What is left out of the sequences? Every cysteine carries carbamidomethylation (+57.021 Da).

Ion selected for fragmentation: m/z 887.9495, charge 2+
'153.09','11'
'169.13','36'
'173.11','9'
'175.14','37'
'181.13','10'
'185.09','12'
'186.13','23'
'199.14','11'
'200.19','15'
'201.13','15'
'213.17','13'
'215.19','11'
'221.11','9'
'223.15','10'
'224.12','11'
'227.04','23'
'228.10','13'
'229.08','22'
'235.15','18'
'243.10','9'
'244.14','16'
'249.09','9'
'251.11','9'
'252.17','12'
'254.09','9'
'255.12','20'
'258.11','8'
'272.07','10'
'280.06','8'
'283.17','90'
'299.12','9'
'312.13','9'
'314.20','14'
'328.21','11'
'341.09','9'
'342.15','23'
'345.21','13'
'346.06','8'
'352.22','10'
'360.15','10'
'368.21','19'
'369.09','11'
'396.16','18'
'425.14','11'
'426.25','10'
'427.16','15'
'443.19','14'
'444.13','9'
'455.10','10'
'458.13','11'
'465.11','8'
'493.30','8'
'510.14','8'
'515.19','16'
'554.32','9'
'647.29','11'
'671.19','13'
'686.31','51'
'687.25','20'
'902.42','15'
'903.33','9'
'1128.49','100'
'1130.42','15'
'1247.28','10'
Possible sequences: {"PANINHPESEPMIIGR": "confident"}
Modified residues: none
Formula: C76H123N23O24S
Theoretical neutral mass: 1773.8832 Da
Share of listed intensity explained: 46%
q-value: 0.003
Protein match: Phosphomethylpyrimidine synthase (thiC, Q8X6X9)
Species: Escherichia coli
Fragment annotation:
1128.49: y10
283.17: b3
686.31: y6
175.14: y1
169.13: b2
687.25: y6 isotope
255.12: a3
368.21: a4
396.16: b4
902.42: y8
345.21: y3
458.13: y4
647.29: b6
328.21: y3-NH3
903.33: y8 isotope
493.30: b5-NH3
510.14: b5

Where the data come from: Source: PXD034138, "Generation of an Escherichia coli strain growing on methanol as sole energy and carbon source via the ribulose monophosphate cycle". The sample originates from Escherichia coli. Experimental condition: material: cells. Proteolysis was carried out with trypsin. Which instrument? Orbitrap Fusion Lumos. Expect fragment mass errors of up to 0.5 m/z.